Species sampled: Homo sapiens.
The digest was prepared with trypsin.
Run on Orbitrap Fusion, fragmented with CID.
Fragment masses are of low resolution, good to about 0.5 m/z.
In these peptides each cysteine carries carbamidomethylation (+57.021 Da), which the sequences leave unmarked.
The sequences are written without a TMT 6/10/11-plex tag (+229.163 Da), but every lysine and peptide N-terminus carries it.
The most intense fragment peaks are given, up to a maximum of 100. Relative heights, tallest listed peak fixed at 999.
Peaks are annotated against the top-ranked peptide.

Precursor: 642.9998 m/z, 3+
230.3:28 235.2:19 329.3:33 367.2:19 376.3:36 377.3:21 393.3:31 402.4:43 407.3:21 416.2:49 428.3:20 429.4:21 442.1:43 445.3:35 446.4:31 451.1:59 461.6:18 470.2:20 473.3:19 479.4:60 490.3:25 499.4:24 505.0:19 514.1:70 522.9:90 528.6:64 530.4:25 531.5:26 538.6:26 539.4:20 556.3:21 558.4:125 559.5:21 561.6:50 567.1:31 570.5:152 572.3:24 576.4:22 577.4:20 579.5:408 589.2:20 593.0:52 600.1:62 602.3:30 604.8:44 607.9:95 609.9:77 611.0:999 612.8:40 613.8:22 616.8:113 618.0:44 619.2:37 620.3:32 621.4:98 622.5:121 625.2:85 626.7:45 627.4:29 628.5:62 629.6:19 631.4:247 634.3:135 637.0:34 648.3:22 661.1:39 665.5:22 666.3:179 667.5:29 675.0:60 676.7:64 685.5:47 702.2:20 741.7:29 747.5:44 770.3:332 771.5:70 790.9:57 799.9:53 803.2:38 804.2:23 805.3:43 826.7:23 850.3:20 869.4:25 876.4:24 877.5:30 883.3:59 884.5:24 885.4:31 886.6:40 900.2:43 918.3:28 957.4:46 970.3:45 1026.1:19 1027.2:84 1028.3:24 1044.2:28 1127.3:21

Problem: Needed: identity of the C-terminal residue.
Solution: It is arginine (R).

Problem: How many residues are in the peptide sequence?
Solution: The peptide is 16 residues long.

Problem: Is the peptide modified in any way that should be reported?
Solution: No, nothing to report.

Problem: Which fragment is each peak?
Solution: y3 = 329.3 | y4 = 416.2 | y6 = 666.3 | y9 = 957.4 | y10 2+ = 522.9 | y11 2+ = 579.5 | b2 = 445.3 | b3 = 558.4 | b5 = 770.3 | b10 2+ = 631.4 | y11-H2O 2+ = 570.5 | b10-H2O 2+ = 622.5 | b8 or y10-NH3 = 1027.2 | b3 iso1 = 559.5 | y6 iso1 = 667.5 | b5 iso1 = 771.5

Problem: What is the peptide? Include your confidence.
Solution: {"SQLPDLSGPHSYSPGR": "99%"}

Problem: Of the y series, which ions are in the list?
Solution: y3, y4, y6, y9, y10 and y11.

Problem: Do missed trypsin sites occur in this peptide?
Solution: The peptide contains none.

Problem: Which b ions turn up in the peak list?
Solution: b2, b3, b5 and b10.

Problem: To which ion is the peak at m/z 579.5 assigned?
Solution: Ion: y11 2+. m/z: 579.5. Corresponds to the last 11 residues (LSGPHSYSPGR), charge 2+.